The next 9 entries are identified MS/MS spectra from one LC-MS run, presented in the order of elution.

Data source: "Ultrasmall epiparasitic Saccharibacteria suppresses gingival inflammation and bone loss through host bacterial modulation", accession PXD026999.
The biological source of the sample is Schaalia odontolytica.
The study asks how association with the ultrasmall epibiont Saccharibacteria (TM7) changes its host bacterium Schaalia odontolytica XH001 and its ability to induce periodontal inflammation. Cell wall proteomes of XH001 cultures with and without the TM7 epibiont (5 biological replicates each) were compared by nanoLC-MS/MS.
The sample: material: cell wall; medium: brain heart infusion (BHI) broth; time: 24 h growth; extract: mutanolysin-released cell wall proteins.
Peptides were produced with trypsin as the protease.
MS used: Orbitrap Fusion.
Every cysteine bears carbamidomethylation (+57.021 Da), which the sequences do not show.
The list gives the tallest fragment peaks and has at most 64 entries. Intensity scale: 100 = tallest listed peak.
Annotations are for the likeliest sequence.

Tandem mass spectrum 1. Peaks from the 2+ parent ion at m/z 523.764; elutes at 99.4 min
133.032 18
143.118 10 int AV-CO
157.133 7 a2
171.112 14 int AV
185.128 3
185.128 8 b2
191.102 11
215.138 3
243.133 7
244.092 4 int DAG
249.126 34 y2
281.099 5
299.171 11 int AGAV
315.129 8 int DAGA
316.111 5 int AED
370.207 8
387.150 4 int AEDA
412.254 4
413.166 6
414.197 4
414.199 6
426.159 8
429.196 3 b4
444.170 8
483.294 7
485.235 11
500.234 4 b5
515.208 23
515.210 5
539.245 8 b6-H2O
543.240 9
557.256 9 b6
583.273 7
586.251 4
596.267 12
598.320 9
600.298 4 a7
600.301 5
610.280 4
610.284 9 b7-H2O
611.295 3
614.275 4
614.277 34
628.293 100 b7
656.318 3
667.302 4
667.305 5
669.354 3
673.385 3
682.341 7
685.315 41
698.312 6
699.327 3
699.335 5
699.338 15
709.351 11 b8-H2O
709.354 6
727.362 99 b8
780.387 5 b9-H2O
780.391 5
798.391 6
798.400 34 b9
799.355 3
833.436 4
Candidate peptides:
- IAEDAGAVAVM, 99%
Monoisotopic mass: 1045.5114 Da
Matched intensity: 53%
Bonds covered: 7 of 10
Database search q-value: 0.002
Protein match: Pyridoxal 5'-phosphate synthase subunit PdxS (pdxS, A0A6N2TR99)
Position in protein: 39-49
Residues whose order the peaks leave open: I1-A2, E3-D4, V10-M11

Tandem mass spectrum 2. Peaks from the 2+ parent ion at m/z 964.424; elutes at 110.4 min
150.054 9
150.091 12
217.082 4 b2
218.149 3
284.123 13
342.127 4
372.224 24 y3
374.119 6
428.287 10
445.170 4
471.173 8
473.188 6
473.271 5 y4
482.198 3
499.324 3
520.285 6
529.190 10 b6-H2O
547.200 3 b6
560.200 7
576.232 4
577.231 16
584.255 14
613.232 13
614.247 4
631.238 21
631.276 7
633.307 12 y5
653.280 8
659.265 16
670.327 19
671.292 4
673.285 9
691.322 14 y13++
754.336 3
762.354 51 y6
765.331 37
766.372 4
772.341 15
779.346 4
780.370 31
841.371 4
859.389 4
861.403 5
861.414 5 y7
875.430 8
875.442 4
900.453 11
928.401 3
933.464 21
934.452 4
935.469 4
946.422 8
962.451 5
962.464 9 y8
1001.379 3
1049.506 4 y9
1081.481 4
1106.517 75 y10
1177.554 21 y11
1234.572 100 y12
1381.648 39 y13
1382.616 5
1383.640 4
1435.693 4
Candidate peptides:
- DTSN[Deamidated]GAFGAGSTVECTPQK, 90%
Monoisotopic mass: 1926.8265 Da
Matched intensity: 47%
Bonds covered: 12 of 18
Protein match: Peptidase (APY09_08405, A0A0V8RQV0)
Position in protein: 280-298
Residues whose order the peaks leave open: D1-T2, S3-A6, P17-K19

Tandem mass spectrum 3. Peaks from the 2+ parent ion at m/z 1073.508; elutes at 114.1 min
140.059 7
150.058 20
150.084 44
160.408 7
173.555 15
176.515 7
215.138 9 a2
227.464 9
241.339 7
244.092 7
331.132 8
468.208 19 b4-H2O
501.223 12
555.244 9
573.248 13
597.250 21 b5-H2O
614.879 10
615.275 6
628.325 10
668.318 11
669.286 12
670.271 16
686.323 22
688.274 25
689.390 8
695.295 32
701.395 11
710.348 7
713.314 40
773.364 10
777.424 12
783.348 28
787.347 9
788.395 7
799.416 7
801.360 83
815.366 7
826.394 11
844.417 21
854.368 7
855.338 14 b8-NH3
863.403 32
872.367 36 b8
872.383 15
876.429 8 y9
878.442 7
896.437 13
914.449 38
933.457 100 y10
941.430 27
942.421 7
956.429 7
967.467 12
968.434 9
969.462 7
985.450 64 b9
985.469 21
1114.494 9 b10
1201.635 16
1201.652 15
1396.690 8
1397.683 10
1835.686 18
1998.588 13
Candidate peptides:
- ELNEEAEGIEVGPSTTDATLA, 90%
Monoisotopic mass: 2144.9961 Da
Matched intensity: 25%
Bonds covered: 5 of 20
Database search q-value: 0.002
Protein match: DNA-directed RNA polymerase subunit alpha (rpoA, A0A6N2SCI2)
Position in protein: 224-244
Residues whose order the peaks leave open: E1-G8, P13-A21

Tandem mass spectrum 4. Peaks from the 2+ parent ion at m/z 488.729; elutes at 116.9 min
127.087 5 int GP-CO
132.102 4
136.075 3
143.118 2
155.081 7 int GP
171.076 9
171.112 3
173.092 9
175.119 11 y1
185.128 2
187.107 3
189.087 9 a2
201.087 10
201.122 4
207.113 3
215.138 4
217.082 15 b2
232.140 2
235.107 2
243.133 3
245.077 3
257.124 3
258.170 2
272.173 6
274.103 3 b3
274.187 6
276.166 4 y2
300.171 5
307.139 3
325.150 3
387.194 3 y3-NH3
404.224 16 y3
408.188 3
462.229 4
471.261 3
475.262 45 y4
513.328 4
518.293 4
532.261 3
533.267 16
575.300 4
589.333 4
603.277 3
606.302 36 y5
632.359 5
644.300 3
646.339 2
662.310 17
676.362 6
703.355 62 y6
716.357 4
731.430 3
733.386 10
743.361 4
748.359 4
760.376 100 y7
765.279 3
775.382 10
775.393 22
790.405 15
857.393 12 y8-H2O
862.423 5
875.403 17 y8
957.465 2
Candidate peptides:
- TDGPMAQTR, 99%
Monoisotopic mass: 975.4444 Da
Matched intensity: 57%
Bonds covered: 8 of 8
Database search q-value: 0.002
Protein match: Elongation factor Tu (tuf, A0A6N2SEV4)
Position in protein: 111-119
Residues whose order the peaks leave open: none

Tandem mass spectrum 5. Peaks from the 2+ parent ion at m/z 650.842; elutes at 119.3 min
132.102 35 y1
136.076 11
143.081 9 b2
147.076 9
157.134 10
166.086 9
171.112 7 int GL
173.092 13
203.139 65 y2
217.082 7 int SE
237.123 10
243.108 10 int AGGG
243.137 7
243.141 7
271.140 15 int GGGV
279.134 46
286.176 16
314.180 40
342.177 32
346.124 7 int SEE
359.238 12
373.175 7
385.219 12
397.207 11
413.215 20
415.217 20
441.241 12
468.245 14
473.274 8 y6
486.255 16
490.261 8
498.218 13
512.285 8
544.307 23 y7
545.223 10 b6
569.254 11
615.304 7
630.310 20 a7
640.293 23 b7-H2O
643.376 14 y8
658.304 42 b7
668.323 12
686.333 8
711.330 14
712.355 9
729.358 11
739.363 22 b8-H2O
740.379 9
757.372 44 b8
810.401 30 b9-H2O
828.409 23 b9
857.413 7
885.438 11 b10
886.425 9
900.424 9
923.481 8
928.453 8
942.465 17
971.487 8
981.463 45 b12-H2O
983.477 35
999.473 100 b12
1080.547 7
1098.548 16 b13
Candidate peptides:
- AASEEGLVAGGGVAL, 99%
Monoisotopic mass: 1299.6670 Da
Matched intensity: 51%
Bonds covered: 9 of 14
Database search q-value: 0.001
Residues whose order the peaks leave open: S3-G6

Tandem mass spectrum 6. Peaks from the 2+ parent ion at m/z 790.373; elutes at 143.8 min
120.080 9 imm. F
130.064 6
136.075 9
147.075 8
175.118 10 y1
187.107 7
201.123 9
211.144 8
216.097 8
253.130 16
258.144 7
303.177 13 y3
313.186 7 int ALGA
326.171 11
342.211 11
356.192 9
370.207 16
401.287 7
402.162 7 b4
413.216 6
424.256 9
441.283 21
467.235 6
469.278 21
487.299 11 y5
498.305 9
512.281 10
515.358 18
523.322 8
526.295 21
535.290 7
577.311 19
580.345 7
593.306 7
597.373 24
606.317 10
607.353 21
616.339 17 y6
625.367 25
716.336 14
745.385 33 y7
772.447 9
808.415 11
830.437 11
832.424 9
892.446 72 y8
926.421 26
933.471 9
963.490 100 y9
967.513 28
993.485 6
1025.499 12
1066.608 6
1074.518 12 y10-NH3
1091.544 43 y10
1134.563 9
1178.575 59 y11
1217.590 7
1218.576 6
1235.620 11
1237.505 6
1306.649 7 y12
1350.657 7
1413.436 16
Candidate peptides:
- TN[Deamidated]GQSQAFEEALGAR, 85%
- something unlisted, 15%
Monoisotopic mass: 1578.7274 Da
Matched intensity: 41%
Bonds covered: 10 of 14
Residues whose order the peaks leave open: T1-G3, A11-L12, G13-A14

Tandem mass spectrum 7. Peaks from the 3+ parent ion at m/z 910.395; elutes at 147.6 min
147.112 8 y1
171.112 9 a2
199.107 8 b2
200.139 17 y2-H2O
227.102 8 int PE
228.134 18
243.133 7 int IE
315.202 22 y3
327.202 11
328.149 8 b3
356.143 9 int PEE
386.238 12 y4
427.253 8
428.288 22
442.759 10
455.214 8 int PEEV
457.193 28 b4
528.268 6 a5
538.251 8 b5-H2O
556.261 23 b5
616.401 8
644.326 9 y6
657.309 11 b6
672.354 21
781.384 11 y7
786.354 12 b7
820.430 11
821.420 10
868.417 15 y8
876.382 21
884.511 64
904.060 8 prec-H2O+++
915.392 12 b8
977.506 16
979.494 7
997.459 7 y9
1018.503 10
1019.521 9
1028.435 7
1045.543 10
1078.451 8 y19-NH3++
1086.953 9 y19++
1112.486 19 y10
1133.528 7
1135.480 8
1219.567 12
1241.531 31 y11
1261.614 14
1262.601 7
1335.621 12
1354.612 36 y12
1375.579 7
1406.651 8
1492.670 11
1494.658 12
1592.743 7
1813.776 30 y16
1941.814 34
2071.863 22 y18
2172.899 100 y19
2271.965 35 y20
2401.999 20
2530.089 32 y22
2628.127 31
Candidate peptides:
- TPEEVTEESDEQIEDESHEEAPAK via the M+1 peak, 99%
Monoisotopic mass: 2727.1519 Da
Matched intensity: 57%
Bonds covered: 17 of 23
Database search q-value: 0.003
Protein match: FHA domain-containing protein (APY09_03985, A0A0V8RZK9)
Position in protein: 212-235
Residues whose order the peaks leave open: T1-P2, S9-Q12, P22-A23

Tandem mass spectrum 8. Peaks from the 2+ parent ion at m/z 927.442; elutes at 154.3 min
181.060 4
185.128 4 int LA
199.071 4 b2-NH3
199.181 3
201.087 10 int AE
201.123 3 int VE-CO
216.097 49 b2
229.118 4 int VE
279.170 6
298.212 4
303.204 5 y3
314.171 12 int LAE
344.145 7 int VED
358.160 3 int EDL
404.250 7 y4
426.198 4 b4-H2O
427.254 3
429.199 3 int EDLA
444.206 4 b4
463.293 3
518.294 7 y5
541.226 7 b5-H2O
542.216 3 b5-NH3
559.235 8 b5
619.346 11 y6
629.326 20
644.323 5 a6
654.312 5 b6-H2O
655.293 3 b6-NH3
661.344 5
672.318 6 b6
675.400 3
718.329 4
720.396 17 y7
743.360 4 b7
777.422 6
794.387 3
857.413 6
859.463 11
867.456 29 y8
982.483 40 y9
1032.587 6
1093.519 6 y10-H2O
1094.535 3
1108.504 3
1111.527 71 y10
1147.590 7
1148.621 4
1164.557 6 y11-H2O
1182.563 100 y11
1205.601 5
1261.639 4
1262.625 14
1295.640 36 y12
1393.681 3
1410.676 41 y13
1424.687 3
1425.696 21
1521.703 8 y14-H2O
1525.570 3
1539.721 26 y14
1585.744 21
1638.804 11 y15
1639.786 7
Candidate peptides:
- SQVEDLAEDFTTNTGVK, 99%
Monoisotopic mass: 1852.8691 Da
Matched intensity: 75%
Bonds covered: 13 of 16
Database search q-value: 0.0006
Residues whose order the peaks leave open: S1-Q2, G15-K17

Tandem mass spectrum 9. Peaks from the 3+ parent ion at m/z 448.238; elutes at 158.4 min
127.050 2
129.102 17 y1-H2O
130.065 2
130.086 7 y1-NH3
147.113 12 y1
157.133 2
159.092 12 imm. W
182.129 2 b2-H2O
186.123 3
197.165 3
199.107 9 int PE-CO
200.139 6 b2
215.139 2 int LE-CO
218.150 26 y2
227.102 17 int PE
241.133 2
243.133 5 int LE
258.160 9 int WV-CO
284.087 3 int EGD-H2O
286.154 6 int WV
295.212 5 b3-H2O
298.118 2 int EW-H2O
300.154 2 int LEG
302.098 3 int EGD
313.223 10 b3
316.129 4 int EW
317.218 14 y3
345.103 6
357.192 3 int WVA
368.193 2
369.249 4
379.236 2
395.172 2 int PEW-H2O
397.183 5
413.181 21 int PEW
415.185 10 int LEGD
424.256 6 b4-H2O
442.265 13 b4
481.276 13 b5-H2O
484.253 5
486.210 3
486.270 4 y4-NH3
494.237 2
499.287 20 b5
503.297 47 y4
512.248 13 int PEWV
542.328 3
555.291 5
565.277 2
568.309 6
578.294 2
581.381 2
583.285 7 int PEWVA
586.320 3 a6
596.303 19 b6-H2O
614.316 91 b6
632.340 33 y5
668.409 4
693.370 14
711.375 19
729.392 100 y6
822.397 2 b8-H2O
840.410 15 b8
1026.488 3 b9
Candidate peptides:
- KALEGDPEWVAK, 99%
Monoisotopic mass: 1341.6929 Da
Matched intensity: 86%
Bonds covered: 10 of 11
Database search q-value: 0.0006
Protein match: Elongation factor Tu (tuf, A0A0V8RY98)
Position in protein: 178-189
Residues whose order the peaks leave open: K1-A2